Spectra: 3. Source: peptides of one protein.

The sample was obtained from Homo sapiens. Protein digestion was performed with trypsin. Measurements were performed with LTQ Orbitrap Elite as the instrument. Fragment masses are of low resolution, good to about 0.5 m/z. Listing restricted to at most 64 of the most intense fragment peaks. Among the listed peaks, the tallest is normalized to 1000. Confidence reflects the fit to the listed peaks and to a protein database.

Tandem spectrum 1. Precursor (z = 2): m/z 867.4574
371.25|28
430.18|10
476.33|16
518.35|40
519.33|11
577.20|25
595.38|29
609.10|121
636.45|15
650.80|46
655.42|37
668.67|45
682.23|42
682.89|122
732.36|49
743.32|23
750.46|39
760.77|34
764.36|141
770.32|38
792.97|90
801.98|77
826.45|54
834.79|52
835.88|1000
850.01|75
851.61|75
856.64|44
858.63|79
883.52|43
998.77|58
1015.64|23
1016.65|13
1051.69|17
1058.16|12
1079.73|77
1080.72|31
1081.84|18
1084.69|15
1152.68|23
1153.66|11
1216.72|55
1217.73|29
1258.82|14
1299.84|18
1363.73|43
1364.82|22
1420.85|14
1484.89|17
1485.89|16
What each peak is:
- b12(2+), 764.36
- b10(2+), 609.10
- precursor-H2O(2+), 858.63
- b9, 1079.73
- y7, 851.61
- b10, 1216.72
- b11, 1363.73
- b7, 883.52
- y4, 518.35
- b6, 770.32
- y5, 655.42
- b9 isotope, 1080.72
- a5, 595.38
- b10 isotope, 1217.73
- y3, 371.25
- b11 isotope, 1364.82
- b4, 476.33
- y4 isotope, 519.33
Best hit: SR(+6.02)PEFM(+15.99)LPVHFYGK(+4.03)
Confidence: 99%
Alternative assignments: none found

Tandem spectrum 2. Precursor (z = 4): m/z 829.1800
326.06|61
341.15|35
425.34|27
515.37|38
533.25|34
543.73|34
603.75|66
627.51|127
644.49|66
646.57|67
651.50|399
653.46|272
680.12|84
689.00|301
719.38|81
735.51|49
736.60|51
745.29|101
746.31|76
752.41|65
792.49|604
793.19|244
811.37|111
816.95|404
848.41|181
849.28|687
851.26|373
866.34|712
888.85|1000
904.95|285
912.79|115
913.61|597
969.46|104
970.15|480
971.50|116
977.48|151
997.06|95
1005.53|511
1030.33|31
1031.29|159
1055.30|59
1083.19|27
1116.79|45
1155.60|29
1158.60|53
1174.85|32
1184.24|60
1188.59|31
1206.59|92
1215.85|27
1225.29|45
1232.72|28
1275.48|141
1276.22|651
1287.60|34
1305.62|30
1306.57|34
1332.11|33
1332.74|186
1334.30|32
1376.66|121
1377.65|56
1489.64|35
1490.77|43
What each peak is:
- b9 or b17(2+), 866.34
- y15(2+), 849.28
- y14(2+), 792.49
- y18(2+), 1005.53
- y22(3+), 816.95
- y5, 651.50
- b14(2+), 689.00
- b13(2+), 653.46
- b9-H2O, 848.41
- b20(2+), 1031.29
- b25(2+), 1275.48
- y11(2+), 627.51
- b14, 1376.66
- y16(2+), 912.79
- y17(2+), 969.46
- b15(2+), 745.29
- b12, 1206.59
- b8, 719.38
- b14 isotope, 1377.65
- b15-H2O(2+), 736.60
- y13(2+), 735.51
- y10, 1116.79
- b6-H2O, 515.37
- b15, 1489.64
- b13-H2O, 1287.60
- b6, 533.25
- b26(2+), 1332.11
- b12-H2O, 1188.59
- b13, 1305.62
- y3, 425.34
Best hit: GAGTVFDAFPDQVAIQLNDTHPALAIPELMR(+6.02)
Confidence: 99%
Alternative assignments: none found

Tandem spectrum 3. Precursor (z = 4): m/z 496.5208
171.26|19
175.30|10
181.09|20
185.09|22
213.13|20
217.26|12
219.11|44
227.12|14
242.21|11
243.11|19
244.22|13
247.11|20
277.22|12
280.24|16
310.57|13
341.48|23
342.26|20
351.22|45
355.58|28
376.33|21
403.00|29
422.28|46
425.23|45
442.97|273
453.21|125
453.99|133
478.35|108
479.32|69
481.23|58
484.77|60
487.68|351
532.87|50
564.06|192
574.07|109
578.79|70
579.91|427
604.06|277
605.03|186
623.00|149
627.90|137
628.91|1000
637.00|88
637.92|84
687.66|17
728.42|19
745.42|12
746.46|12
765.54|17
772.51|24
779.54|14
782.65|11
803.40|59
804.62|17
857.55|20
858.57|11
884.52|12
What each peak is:
- y14(3+), 579.91
- y7(2+), 442.97
- y9(2+), 564.06
- a3, 351.22
- a2, 219.11
- b7, 857.55
- b2, 247.11
- b7 isotope, 858.57
Best hit: VFK(+4.03)DFSELEPDK(+4.03)FQNK(+4.03)
Confidence: 98%
Alternative assignments: none found

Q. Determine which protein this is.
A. Glycogen phosphorylase, liver form (PYGL, P06737).

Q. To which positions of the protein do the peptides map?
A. SRPEFMLPVHFYGK (193-206), GAGTVFDAFPDQVAIQLNDTHPALAIPELMR (322-352), VFKDFSELEPDKFQNK (468-483).

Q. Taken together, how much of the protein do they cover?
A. 61 of 847 residues, which is 7%.